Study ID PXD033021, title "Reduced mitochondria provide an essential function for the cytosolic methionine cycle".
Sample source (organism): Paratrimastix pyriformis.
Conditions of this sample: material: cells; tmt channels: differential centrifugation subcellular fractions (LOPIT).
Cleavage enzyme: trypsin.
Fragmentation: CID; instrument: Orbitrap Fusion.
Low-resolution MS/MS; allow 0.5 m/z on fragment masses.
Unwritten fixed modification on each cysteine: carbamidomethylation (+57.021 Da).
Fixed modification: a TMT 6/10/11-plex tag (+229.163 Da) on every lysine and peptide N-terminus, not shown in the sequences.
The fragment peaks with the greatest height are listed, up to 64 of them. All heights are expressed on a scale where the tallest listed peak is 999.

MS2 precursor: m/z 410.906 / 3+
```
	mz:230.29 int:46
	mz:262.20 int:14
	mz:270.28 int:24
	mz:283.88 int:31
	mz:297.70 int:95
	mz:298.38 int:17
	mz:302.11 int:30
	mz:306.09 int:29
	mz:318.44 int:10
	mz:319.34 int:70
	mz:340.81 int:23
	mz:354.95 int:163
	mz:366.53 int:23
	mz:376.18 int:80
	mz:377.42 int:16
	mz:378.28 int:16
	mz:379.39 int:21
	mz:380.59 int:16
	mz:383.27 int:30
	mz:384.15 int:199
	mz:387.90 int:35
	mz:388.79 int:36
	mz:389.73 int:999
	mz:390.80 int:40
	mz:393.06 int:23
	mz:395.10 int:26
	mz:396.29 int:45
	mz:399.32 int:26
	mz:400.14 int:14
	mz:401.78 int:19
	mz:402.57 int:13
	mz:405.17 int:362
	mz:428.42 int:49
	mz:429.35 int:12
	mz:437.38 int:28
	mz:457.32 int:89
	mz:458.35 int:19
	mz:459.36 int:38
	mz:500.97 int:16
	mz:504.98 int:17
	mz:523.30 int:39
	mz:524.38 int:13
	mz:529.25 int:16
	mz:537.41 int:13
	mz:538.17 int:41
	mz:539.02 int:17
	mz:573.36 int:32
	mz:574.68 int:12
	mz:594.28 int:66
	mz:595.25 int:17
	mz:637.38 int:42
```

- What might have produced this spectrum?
  - GGLHNM[+15.9949]K, probability 0.90

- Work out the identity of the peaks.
  297.70: b4++
354.95: b5++
376.18: y1+
387.90: y4++
405.17: prec-H2O+++
457.32: b3+
458.35: b3+ isotope
523.30: y2+
524.38: y2+ isotope
594.28: b4+
595.25: b4+ isotope
637.38: y3+

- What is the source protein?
  4-hydroxyphenylacetate decarboxylase-activating enzyme fusion protein (PAPYR_2001, A0ABQ8UUK9), residues 714 to 720.

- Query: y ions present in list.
  y1, y2, y3 and y4.

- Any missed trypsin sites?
  Missed cleavages: none.

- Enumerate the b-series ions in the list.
  b3, b4 and b5.